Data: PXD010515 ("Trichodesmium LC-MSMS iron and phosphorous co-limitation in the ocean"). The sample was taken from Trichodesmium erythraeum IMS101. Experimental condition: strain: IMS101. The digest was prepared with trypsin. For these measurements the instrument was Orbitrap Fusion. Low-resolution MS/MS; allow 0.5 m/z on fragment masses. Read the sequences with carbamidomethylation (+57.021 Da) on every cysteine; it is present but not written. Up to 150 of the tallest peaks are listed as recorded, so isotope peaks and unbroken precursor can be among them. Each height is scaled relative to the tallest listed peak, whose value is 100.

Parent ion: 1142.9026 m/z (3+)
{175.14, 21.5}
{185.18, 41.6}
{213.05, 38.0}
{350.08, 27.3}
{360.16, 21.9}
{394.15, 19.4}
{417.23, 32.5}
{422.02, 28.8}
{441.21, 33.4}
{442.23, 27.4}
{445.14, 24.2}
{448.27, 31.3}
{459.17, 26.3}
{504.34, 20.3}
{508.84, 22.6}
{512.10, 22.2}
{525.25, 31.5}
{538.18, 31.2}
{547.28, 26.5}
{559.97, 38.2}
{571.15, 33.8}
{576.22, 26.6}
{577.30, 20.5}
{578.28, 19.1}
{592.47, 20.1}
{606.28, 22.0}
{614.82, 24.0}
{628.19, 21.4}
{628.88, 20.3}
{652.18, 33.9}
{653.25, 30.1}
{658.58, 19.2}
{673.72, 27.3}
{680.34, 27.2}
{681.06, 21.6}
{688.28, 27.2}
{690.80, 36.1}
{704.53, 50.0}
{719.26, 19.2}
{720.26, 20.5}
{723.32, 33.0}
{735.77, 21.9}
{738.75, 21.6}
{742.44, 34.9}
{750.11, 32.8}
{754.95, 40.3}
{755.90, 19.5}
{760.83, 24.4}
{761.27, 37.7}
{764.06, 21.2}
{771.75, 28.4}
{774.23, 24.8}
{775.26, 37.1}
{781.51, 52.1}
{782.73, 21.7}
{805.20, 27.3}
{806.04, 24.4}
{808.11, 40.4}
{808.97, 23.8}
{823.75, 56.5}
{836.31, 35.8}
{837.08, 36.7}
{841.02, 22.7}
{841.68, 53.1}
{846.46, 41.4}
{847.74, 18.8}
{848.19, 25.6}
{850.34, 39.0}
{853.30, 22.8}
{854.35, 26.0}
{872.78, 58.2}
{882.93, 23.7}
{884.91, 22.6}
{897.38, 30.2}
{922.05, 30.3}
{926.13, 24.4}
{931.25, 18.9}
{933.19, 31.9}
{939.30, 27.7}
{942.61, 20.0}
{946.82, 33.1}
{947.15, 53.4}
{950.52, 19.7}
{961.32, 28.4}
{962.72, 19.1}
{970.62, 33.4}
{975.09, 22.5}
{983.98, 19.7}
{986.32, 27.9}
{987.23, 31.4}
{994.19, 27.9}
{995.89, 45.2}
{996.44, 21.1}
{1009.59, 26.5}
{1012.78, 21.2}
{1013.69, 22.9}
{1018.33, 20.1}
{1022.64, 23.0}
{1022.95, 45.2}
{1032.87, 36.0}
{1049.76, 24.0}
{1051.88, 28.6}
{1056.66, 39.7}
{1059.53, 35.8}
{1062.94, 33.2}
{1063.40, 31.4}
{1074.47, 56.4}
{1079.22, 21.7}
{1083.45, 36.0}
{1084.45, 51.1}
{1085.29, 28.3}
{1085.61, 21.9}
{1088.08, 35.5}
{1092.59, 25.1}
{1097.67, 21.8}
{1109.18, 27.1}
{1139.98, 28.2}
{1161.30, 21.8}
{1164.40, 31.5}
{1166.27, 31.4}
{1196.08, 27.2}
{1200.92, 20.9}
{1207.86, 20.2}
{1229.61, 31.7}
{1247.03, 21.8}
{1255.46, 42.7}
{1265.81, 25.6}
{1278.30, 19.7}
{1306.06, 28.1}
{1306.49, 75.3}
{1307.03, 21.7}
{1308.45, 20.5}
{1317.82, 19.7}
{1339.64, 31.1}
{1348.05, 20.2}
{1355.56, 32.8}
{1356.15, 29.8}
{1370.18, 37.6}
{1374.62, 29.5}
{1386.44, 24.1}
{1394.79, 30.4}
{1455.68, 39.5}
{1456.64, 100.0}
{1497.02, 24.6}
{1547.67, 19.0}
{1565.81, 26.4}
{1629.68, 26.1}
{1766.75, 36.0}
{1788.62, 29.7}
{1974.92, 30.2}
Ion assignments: 175.14 (y1 +R), 360.16 (y3 +GQ), 459.17 (y4 +V), 850.34 (y7 +DYI), 1164.40 (y10 +GQE), 1455.68 (y13 +PGH), 764.06 (y14^2 +A), 882.93 (y16^2 +HT), 1139.98 (y22^2), 1255.46 (y24^2 +TE), 837.08 (y24^3), 1306.06 (y25^2 +T), 1355.56 (y26^2 +V), 213.05 (b2 +IV), 986.32 (b20^2), 1063.40 (b22^2 +PG), 441.21 (y4-18), 961.32 (y8-18), 185.18 (a2)
Match: IVIGGDYVTTESGTGLVHTAPGHGQEDYIVGQR
ID confidence: 90%
Other candidates: none
PTMs: none; Elemental formula: C149H232N42O51; Calculated monoisotopic mass: 3425.6852 Da; Precursor mass error: +0.2 ppm; Cleavages seen: 14 of 32; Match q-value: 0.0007; Stretches of unproven order: I1-V2, I3-Y7, T10-E11, S12-V17, H18-T19, P21-G22, G24-E26, D27-I29, G31-Q32